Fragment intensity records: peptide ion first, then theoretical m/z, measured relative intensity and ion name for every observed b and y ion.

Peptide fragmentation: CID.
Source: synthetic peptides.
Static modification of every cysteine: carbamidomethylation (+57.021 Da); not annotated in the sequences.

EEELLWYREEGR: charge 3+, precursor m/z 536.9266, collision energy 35
232.14 | 1% y2
323.67 | 8% y5++
405.20 | 56% y6++
490.23 | 4% y4
498.24 | 100% y7++
554.78 | 48% y8++
611.32 | 15% y9++
675.84 | 12% y10++
689.32 | 3% b10++

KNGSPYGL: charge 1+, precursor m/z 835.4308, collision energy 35
243.15 | 1% b2
352.19 | 23% y3
387.20 | 13% b4
449.24 | 100% y4
484.25 | 7% b5
536.27 | 12% y5
593.29 | 9% y6
647.31 | 18% b6
704.34 | 29% b7
707.34 | 23% y7

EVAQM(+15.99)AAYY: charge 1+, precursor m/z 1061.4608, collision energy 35
575.25 | 3% b5
634.25 | 4% y5
646.29 | 7% b6
717.32 | 34% b7
762.31 | 5% y6
833.35 | 6% y7
880.39 | 100% b8

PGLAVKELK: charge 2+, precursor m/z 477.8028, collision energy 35
147.11 | 11% y1
155.08 | 23% b2
260.20 | 100% y2
268.17 | 33% b3
283.69 | 2% b6++
339.20 | 31% b4
344.22 | 2% y6++
348.21 | 1% b7++
389.24 | 13% y3
400.77 | 23% y7++
404.75 | 4% b8++
429.28 | 38% y8++
438.27 | 32% b5
517.33 | 27% y4
566.37 | 13% b6
616.40 | 42% y5
687.44 | 60% y6
695.41 | 72% b7
800.52 | 21% y7
808.49 | 40% b8
857.55 | 28% y8

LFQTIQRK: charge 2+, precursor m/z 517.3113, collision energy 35
147.11 | 1% y1
261.16 | 27% b2
303.21 | 22% y2
323.21 | 1% y5++
387.24 | 59% y6++
389.22 | 16% b3
431.27 | 48% y3
444.26 | 4% b7++
460.77 | 78% y7++
544.36 | 38% y4
603.35 | 8% b5
645.40 | 100% y5
731.41 | 1% b6
773.46 | 92% y6
887.51 | 16% b7
920.53 | 4% y7

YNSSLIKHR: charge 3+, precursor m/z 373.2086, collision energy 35
156.59 | 1% y2++
175.12 | 4% y1
220.64 | 2% y3++
277.18 | 1% y4++
278.11 | 13% b2
312.18 | 5% y2
333.72 | 2% y5++
377.24 | 1% y6++
420.76 | 100% y7++
440.27 | 5% y3
472.25 | 2% b8++
477.78 | 90% y8++
553.36 | 1% y4

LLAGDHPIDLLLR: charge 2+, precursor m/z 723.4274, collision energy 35
227.18 | 5% b2
288.20 | 2% y2
298.21 | 2% b3
352.69 | 2% b7++
355.23 | 1% b4
401.29 | 4% y3
420.27 | 4% y7++
466.75 | 2% b9++
470.26 | 4% b5
488.80 | 23% y8++
514.37 | 36% y4
523.29 | 2% b10++
546.31 | 4% y9++
574.82 | 8% y10++
579.83 | 15% b11++
607.32 | 34% b6
610.34 | 80% y11++
629.40 | 9% y5
636.37 | 2% b12++
666.89 | 22% y12++
704.37 | 4% b7
742.48 | 4% y6
817.46 | 4% b8
839.53 | 100% y7
932.48 | 29% b9
976.59 | 30% y8
1045.57 | 7% b10
1091.62 | 2% y9
1148.64 | 8% y10
1158.65 | 7% b11
1219.68 | 14% y11
1271.74 | 10% b12

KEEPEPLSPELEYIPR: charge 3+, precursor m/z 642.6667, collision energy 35
272.17 | 11% y2
339.18 | 1% y5++
355.67 | 2% b6++
385.26 | 12% y3
387.19 | 3% b3
395.73 | 5% y6++
412.21 | 2% b7++
455.73 | 11% b8++
484.24 | 2% b4
504.26 | 4% b9++
508.77 | 100% y8++
548.32 | 32% y4
552.29 | 31% y9++
568.78 | 9% b10++
608.83 | 3% y10++
613.28 | 17% b5
625.32 | 28% b11++
657.36 | 13% y11++
677.36 | 22% y5
689.84 | 37% b12++
710.34 | 4% b6
770.41 | 10% y13++
771.37 | 26% b13++
790.45 | 12% y6
823.42 | 18% b7
827.91 | 29% b14++
834.93 | 2% y14++
876.44 | 4% b15++
899.45 | 7% y15++
910.45 | 40% b8
919.49 | 4% y7
1016.54 | 12% y8
1103.57 | 3% y9
1136.55 | 3% b10

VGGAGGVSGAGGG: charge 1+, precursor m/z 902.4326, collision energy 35
342.18 | 1% b5
399.20 | 19% b6
405.17 | 16% y6
498.27 | 47% b7
504.24 | 13% y7
561.26 | 16% y8
585.30 | 19% b8
618.28 | 41% y9
642.32 | 18% b9
689.32 | 18% y10
713.36 | 100% b10
746.34 | 68% y11
770.38 | 44% b11
803.36 | 19% y12
827.40 | 41% b12

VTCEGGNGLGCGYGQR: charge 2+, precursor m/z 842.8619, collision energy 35
303.18 | 1% y2
360.20 | 16% y3
361.15 | 7% b3
484.22 | 3% y9++
490.20 | 4% b4
523.26 | 10% y4
541.25 | 3% y10++
547.22 | 4% b5
569.76 | 3% y11++
580.28 | 26% y5
598.27 | 4% y12++
604.24 | 2% b6
662.79 | 4% y13++
718.28 | 11% b7
740.31 | 24% y6
742.80 | 67% y14++
775.30 | 5% b8
793.33 | 21% y15++
797.34 | 100% y7
888.39 | 13% b9
910.42 | 12% y8
945.41 | 4% b10
967.44 | 26% y9
1081.48 | 10% y10
1105.44 | 9% b11
1138.51 | 18% y11
1162.46 | 3% b12
1195.53 | 28% y12
1324.57 | 10% y13
1325.52 | 11% b13
1382.55 | 3% b14
1484.60 | 3% y14
1510.60 | 7% b15

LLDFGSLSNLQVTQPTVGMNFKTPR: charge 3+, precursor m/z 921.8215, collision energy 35
342.20 | 6% b3
373.22 | 2% y3
475.75 | 4% y8++
489.27 | 2% b4
501.31 | 1% y4
525.28 | 1% y9++
546.29 | 2% b5
624.33 | 24% y11++
633.32 | 5% b6
688.36 | 4% y12++
738.89 | 13% y13++
746.41 | 10% b7
762.43 | 1% y6
788.42 | 17% y14++
833.44 | 4% b8
852.45 | 28% y15++
893.47 | 2% y7
908.99 | 14% y16++
947.48 | 2% b9
950.49 | 5% y8
966.01 | 33% y17++
1009.53 | 100% y18++
1049.56 | 1% y9
1060.57 | 6% b10
1066.07 | 39% y19++
1109.59 | 33% y20++
1138.10 | 80% y21++
1188.63 | 2% b11
1211.63 | 33% y22++
1247.66 | 7% y11
1269.14 | 73% y23++
1287.69 | 2% b12
1325.69 | 2% y24++
1388.74 | 1% b13
1476.76 | 1% y13
1516.80 | 3% b14

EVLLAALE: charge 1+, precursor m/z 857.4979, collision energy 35
342.20 | 2% b3
403.22 | 2% y4
455.29 | 2% b4
516.30 | 4% y5
526.32 | 12% b5
597.36 | 54% b6
629.39 | 5% y6
710.44 | 100% b7

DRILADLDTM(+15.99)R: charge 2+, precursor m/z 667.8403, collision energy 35
272.14 | 3% b2
383.67 | 2% y6++
385.22 | 1% b3
423.20 | 50% y3
498.30 | 2% b4
538.23 | 2% y4
569.34 | 13% b5
610.33 | 100% y10++
651.31 | 70% y5
684.37 | 81% b6
766.34 | 6% y6
797.45 | 12% b7
837.38 | 5% y7
912.48 | 80% b8
950.46 | 5% y8
1013.53 | 2% b9
1063.55 | 6% y9
1160.56 | 2% b10